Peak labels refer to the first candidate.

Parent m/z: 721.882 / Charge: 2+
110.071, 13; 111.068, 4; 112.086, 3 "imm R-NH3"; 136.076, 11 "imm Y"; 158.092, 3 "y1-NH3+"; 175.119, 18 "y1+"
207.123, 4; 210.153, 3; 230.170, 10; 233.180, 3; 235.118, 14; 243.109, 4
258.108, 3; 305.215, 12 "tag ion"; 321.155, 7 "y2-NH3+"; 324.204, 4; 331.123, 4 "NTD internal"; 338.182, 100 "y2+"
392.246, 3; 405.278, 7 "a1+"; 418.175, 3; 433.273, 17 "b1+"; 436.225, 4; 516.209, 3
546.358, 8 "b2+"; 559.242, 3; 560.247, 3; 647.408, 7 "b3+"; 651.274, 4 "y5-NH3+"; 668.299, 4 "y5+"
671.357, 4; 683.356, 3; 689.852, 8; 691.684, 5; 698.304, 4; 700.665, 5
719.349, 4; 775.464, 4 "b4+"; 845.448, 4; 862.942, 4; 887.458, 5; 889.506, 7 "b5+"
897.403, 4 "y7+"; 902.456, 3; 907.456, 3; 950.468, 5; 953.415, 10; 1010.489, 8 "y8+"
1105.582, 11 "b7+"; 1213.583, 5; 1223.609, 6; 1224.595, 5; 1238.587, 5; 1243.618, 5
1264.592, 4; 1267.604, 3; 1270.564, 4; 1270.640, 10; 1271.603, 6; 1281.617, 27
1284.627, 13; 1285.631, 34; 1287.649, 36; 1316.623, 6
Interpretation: [TMTpro]-QITQNTDYR (prob. 0.99)
PTMs: a TMTpro tag on the N-terminus
Molecular formula: C55[13C]7H100N16[15N]2O21
Intensity explained: 43%
Cleavages seen: 7 of 8
Taxon: Homo sapiens
Precursor neutral mass: 1441.749 Da

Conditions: Organism(s): Homo sapiens. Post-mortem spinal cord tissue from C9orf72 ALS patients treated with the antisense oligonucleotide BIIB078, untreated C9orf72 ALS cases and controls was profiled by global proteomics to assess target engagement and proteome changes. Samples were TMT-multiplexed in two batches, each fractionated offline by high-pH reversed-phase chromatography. Experimental condition: run type: fraction series; material: spinal cord tissue; extract: high-pH reversed-phase peptide fraction; fraction: 57. The digesting enzyme was trypsin. The fragmentation method was HCD, and the measurements were made on Orbitrap Astral.